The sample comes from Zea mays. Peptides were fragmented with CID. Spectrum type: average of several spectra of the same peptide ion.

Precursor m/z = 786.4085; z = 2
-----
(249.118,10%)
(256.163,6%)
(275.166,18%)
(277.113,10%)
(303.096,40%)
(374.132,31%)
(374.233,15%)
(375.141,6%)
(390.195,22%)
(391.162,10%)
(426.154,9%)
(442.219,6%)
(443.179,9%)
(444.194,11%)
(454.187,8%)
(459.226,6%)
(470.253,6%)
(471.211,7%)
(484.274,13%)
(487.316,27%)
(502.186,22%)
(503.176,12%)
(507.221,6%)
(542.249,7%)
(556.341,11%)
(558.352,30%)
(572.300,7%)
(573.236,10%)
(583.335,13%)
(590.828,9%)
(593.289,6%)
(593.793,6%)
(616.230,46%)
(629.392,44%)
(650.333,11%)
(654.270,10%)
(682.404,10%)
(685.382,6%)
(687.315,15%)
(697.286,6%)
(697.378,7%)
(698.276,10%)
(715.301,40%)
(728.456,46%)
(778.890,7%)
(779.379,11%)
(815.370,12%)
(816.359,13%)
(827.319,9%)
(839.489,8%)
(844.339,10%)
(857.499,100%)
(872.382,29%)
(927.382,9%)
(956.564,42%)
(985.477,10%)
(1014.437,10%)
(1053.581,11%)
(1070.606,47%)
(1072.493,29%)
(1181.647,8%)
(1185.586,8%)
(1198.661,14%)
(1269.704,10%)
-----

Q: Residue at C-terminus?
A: K = lysine.

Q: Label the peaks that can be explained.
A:
256.163  internal AAL
275.166  y2
303.096  b2
374.132  b3
374.233  y3
375.141  b3 iso1
442.219  internal NVEV
443.179  internal EAQN
471.211  internal QNVE
487.316  y4
502.186  b4
558.352  y5
590.828  y11-H2O(2+)
616.230  b5
629.392  y6
697.286  b6-H2O
698.276  b6-NH3
715.301  b6
728.456  y7
827.319  b7-NH3
839.489  y8-H2O
844.339  b7
857.499  y8
956.564  y9
1014.437  b9
1053.581  y10-NH3
1070.606  y10
1181.647  y11-NH3
1198.661  y11
1269.704  y12

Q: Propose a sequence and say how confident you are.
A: (ac)-MEAQNVEVAALVQK, probability 0.99